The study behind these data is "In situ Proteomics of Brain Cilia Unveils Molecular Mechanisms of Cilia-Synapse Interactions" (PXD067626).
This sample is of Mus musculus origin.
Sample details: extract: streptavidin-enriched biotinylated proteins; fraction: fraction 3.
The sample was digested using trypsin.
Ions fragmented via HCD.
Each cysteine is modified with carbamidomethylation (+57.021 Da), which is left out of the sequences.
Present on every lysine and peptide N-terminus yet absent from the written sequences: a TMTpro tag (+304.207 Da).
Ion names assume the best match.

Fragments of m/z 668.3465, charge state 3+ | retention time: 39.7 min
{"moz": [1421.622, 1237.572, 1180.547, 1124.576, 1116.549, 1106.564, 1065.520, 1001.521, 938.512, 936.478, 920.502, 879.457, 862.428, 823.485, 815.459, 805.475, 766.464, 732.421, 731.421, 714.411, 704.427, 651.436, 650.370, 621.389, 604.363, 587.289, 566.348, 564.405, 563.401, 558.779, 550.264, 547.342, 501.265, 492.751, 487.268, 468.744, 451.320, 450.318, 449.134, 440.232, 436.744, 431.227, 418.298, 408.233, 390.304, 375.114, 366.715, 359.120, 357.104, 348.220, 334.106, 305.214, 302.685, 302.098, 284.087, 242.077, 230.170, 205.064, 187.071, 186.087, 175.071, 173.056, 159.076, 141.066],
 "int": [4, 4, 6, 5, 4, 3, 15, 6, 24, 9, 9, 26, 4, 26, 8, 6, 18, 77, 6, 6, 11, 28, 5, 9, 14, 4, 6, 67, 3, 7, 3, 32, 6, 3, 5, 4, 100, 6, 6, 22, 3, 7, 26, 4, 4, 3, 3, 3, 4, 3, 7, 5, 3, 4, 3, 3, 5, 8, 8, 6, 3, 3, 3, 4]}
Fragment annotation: y1 = 451.320; b4 = 732.421; y2 = 564.405; b2 = 547.342; y3 = 651.436; y5 = 823.485; b1 = 418.298; b5 = 879.457; y6 = 938.512; y4 = 766.464; b7 = 1065.520; b3 = 604.363; a4 = 704.427; b6 = 936.478; y6-H2O = 920.502; M(ox)G internal = 205.064; b5-CH4SO = 815.459; EG internal = 187.071; M(ox)GE internal = 334.106; GQ internal = 186.087; b8 = 1180.547; y5-H2O = 805.475; M(ox)GED internal = 449.134; b7-CH4SO = 1001.521; b4-H2O = 714.411; tag ion = 305.214; y8 = 1124.576; b8-CH4SO = 1116.549; a1 = 390.304; b11-H2O = 1421.622; GED internal = 302.098; b9 = 1237.572; b5-NH3 = 862.428; DGN(deam)S internal = 375.114; y8-H2O = 1106.564; DG internal = 173.056; GED-H2O internal = 284.087; EG-CO internal = 159.076; GEDG internal = 359.120
Proposed peptide: LEGQM(ox)GEDGN(deam)SIK
Assignment confidence: near certain
Modifications: oxidation on M5 and deamidation on N10
Chemical formula: C71[13C]14H141N17[15N]4O31S
Calculated mass: 2002.0174 Da
Precursor error: +0.1 ppm
Order not fixed by the main ion series: none